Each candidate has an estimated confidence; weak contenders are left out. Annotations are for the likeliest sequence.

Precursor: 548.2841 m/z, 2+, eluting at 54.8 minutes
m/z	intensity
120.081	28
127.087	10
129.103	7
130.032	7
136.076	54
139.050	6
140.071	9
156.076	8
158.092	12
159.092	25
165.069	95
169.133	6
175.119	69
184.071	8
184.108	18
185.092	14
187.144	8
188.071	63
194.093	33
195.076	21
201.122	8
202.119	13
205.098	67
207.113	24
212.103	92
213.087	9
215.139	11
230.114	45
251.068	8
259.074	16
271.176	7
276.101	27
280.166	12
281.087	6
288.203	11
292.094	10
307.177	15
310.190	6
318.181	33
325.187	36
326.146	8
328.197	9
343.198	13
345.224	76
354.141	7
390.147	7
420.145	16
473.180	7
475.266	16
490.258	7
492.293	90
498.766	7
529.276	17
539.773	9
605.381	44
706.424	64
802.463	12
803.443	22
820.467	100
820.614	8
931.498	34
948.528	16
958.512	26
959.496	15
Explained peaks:
175.119 y_1
288.203 y_2
345.224 y_3
492.293 y_4
605.381 y_5
706.424 y_6
820.467 y_7
948.528 y_8
276.101 b_2
390.147 b_3
158.092 y_1-NH3
271.176 y_2-NH3
328.197 y_3-NH3
475.266 y_4-NH3
802.463 y_7-H2O
803.443 y_7-NH3
931.498 y_8-NH3
212.103 b_2-CH4SO
259.074 b_2-NH3
326.146 b_3-CH4SO
473.180 b_4-H2O
539.773 prec-NH3^2
187.144 internal TL-CO
205.098 internal FG
215.139 internal TL
318.181 internal LFG
120.081 immonium F
Putative IDs:
1. M[Oxidation]QNTLFGIR - 99%
Modified residues: oxidation on M1
Chemical formula: C47H78N14O14S
Monoisotopic mass: 1094.5543 Da
Error: -0.6 ppm
Bond coverage: 8 of 8
Protein match: Myosin VIIa (PTSG_00762, F2TXE3)
Location: 538-546
Taxon: Salpingoeca rosetta
Observed mass: 1094.554 Da

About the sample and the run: Protein digestion was performed with trypsin.